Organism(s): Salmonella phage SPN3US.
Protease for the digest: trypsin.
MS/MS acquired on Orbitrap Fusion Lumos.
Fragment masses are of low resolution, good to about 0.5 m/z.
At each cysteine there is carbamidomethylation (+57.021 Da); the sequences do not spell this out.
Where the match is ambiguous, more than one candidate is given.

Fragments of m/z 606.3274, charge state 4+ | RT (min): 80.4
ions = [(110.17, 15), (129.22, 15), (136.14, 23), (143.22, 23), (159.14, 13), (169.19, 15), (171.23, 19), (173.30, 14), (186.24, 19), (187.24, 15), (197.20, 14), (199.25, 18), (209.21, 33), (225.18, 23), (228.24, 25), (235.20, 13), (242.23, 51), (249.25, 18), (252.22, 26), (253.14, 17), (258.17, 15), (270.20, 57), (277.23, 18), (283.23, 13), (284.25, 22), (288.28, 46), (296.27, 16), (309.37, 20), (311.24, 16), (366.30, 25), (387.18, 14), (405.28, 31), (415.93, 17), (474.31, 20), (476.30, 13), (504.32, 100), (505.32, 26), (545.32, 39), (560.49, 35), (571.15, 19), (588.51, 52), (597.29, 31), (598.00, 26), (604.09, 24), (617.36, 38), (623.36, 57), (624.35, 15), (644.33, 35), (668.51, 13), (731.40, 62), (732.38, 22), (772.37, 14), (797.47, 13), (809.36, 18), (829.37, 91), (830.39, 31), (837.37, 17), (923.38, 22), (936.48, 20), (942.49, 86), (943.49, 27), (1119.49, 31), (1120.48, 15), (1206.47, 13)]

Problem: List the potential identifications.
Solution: HAPVVINVSGLESPVNWPELHK (prob. 99%)

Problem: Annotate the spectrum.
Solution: [(159.14, "immonium W"), (199.25, "y3++"), (209.21, "b2+"), (284.25, "y2+"), (309.37, "b6++"), (366.30, "b7++"), (387.18, "b4-H2O+"), (405.28, "b4+ or y6++"), (415.93, "b8++"), (476.30, "a5+"), (504.32, "b5+"), (505.32, "b5+ 13C"), (560.49, "y9++"), (604.09, "y10++"), (617.36, "b6+"), (623.36, "y5+"), (624.35, "y5+ 13C"), (668.51, "y11++"), (731.40, "b7+"), (732.38, "b7+ 13C"), (809.36, "y6+"), (923.38, "y7+"), (1119.49, "y9+"), (1120.48, "y9+ 13C"), (1206.47, "y10+")]

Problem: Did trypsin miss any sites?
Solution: No site was missed.

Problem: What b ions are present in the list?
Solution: b2, b5, b6, b7 and b8.

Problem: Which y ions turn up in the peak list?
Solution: y2, y3, y5, y6, y7, y9, y10 and y11.